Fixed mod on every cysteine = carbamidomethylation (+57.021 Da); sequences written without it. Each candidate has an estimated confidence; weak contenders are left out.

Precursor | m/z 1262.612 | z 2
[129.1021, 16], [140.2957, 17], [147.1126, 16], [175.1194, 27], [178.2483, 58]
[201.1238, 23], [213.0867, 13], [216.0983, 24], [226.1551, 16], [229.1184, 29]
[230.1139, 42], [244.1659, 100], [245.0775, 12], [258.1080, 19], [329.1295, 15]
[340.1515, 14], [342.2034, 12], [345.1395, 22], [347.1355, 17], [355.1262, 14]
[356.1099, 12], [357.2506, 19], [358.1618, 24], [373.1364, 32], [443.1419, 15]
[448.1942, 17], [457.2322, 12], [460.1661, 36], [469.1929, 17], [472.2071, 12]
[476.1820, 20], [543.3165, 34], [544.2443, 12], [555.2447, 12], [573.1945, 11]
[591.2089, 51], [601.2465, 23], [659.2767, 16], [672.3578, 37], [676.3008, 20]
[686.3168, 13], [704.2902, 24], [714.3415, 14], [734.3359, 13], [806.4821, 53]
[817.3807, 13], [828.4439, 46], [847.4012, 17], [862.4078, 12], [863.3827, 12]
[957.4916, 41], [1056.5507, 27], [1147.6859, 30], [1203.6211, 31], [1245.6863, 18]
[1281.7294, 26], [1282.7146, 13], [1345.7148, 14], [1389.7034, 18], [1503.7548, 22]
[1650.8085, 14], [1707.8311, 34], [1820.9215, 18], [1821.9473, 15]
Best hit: MSQEDILGFNWFVEGVEGEIPK
Reliability: very high, 99%
Formula: C115H170N26O36S
Backbone bonds with an ion: 17 of 21
Observed mass: 2523.209 Da
Order not fixed by the main ion series: M1-Q3, G15-V16, G18-E19
Fragment annotation: 129.10 is y1-H2O, 147.11 is y1, 201.12 is internal DI-CO, 216.10 is internal SQ, 226.16 is y2-H2O, 229.12 is internal DI, 230.11 is internal QE-CO, 244.17 is y2, 245.08 is internal ED, 258.11 is internal QE, 329.13 is b3-H2O, 340.15 is internal EDI-H2O, 342.20 is internal DIL, 345.14 is internal SQE, 347.14 is b3, 355.13 is internal QED-H2O, 357.25 is y3, 358.16 is internal EDI, 373.14 is internal QED, 460.17 is internal SQED, 476.18 is b4, 543.32 is y5, 573.19 is b5-H2O, 591.21 is b5, 672.36 is y6, 676.30 is a6, 704.29 is b6, 817.38 is b7, 828.44 is y8, 957.49 is y9, 1056.55 is y10, 1203.62 is y11, 1389.70 is y12, 1503.75 is y13, 1650.81 is y14, 1707.83 is y15, 1820.92 is y16

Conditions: This one is from Moorella thermoacetica ATCC 39073. Sample details: strain: ATCC 39073. Protease used: trypsin. Note that the data were acquired on Orbitrap Fusion Lumos with HCD fragmentation.